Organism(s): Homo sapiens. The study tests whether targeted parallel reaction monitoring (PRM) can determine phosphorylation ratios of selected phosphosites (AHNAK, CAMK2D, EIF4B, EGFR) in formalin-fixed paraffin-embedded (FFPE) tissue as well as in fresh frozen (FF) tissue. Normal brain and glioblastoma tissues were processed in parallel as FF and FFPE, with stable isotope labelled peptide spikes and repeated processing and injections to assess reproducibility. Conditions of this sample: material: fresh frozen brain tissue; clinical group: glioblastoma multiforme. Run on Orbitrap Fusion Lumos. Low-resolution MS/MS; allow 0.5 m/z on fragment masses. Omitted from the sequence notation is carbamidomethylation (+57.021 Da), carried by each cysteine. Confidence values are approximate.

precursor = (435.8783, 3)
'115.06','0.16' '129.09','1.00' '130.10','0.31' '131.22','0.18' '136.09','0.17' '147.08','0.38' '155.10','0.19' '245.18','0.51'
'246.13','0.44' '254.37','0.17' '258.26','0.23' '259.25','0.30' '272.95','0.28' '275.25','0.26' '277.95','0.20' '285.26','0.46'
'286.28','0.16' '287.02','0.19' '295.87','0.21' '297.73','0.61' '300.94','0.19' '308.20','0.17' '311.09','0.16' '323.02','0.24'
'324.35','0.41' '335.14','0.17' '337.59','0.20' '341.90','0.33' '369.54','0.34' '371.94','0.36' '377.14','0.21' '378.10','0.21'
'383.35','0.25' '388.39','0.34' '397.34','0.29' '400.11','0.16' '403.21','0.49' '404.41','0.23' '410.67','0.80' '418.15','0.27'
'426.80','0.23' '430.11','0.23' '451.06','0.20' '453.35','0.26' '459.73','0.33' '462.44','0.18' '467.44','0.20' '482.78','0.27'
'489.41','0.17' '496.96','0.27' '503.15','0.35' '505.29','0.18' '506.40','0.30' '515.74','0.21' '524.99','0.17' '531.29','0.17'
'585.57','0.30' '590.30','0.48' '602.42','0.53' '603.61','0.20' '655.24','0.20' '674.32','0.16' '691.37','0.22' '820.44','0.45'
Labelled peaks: y1 = 147.08, y2 = 275.25, y3 = 388.39, y4 = 503.15, y5 = 590.30, y5++ = 295.87, y6 = 691.37, b2 = 285.26, b4++ = 308.20, b7++ = 459.73, y8-H3PO4++ = 462.44, b4-H3PO4++ = 259.25, b7-H3PO4++ = 410.67, b8-H3PO4++ = 467.44, b9-H3PO4++ = 531.29, a1 or y1-H2O = 129.09, prec-H3PO4+++ = 403.21, prec-H2O+++ = 430.11, Imm-Y = 136.09
Peptide: RKS[+79.9663]YTSDLQK 98%
Monoisotopic mass: 1304.6126 Da | Error: +0.4 ppm | Cleavages seen: 7 of 9 | Protein's organism: Homo sapiens | Neutral mass: 1304.613 Da